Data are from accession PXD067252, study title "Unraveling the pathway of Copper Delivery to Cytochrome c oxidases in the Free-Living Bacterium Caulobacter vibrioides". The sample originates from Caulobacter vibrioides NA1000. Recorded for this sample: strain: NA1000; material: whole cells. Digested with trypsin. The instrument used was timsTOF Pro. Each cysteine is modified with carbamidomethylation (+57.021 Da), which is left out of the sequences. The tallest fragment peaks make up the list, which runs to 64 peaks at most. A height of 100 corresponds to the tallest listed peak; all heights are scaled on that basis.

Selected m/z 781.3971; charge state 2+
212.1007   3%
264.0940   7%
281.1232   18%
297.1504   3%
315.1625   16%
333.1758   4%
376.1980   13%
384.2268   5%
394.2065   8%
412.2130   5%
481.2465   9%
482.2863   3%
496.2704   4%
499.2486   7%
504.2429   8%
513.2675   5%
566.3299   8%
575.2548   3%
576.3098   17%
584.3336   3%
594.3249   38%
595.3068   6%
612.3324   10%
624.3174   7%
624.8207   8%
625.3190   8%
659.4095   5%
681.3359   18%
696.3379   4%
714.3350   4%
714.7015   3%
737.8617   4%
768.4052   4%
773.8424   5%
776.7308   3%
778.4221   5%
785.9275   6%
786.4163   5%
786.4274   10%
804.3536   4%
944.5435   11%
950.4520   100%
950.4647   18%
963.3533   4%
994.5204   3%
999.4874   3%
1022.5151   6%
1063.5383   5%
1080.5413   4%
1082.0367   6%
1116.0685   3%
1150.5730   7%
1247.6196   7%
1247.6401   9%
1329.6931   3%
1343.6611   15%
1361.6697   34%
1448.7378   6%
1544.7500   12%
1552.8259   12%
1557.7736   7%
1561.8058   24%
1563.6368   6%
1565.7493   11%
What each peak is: {"internal NP": 212.1007, "b3-H2O": 297.1504, "b3": 315.1625, "y3": 333.1758, "b4-H2O": 394.2065, "b4": 412.2130, "b5": 499.2486, "internal PASTF": 504.2429, "a6": 584.3336, "b6-H2O": 594.3249, "b6-NH3": 595.3068, "b6": 612.3324, "y12++": 624.3174, "y12++ 13C": 624.8207, "y12++ 13C2": 625.3190, "y13++": 681.3359, "y9": 950.4520, "y10": 1063.5383, "y11": 1150.5730, "y12": 1247.6196, "y13-H2O": 1343.6611, "y13": 1361.6697}
Matches:
1. TVNPSIPASTFNADK: highly likely
Modified residues: none
Chemical formula: C68H108N18O24
Error: +0.8 ppm
Matched intensity: 52%
Backbone bonds with an ion: 6 of 14
Taxon: Caulobacter vibrioides